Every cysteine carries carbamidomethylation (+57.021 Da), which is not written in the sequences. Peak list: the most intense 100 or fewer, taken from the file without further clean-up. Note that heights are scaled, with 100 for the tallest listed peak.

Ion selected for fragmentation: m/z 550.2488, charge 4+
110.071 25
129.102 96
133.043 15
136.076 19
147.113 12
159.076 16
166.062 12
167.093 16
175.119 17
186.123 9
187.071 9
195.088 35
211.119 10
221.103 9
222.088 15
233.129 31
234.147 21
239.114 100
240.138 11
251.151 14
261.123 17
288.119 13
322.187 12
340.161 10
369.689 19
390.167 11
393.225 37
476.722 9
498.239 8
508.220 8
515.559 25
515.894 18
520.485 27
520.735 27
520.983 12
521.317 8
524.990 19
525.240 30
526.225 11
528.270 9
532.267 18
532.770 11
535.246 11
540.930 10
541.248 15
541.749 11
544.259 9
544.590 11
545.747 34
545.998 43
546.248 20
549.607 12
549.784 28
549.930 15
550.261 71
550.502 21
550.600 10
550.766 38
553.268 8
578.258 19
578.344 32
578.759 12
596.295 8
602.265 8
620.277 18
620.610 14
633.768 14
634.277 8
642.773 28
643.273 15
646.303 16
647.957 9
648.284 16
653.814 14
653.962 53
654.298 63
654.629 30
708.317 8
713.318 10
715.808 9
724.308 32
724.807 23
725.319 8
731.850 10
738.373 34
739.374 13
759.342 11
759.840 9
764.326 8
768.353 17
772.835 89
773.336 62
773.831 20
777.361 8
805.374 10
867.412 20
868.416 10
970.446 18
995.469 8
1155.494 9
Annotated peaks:
175.119  y1
322.187  y2
393.225  y3
578.344  y5
738.373  y6
369.689  y6(2+)
867.412  y7
995.469  y8
498.239  y8(2+)
1155.494  y9
578.258  y9(2+)
642.773  y10(2+)
724.308  y11(2+)
772.835  y12(2+)
515.559  y12(3+)
620.277  y15(3+)
653.962  y16(3+)
524.990  y17(4+)
239.114  b2
340.161  b3
526.225  b5
602.265  b10(2+)
633.768  y10-H2O(2+)
764.326  y12-NH3(2+)
221.103  b2-H2O
508.220  b5-H2O
211.119  a2
545.747  precursor-H2O(4+)
545.998  precursor-NH3(4+)
159.076  internal TG
186.123  internal GK
187.071  internal GE
233.129  internal PY-CO
261.123  internal PY
288.119  internal TGE
390.167  internal PYE
110.071  immonium H
133.043  immonium C(cam)
136.076  immonium Y
515.894  y12(3+)+i
525.240  y17(4+)+i
546.248  precursor-NH3(4+)+i
578.759  y9(2+)+i
620.610  y15(3+)+i
643.273  y10(2+)+i
654.298  y16(3+)+i
654.629  y16(3+)+2i
724.807  y11(2+)+i
739.374  y6+i
773.336  y12(2+)+i
773.831  y12(2+)+2i
868.416  y7+i
Top candidate: THTGEKPYECQECGKAFR
Posterior probability: 99%
Modified residues: only the fixed ones; Chemical formula: C92H140N28O31S2; Calculated monoisotopic mass: 2196.9681 Da; Intensity explained: 60%; Bond coverage: 15 of 17; Measured neutral mass: 2196.966 Da; Stretches of unproven order: G4-E5, G14-K15

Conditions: Recorded for this sample: run type: standard. Method used for fragmentation: HCD. The peptides are synthetic standards.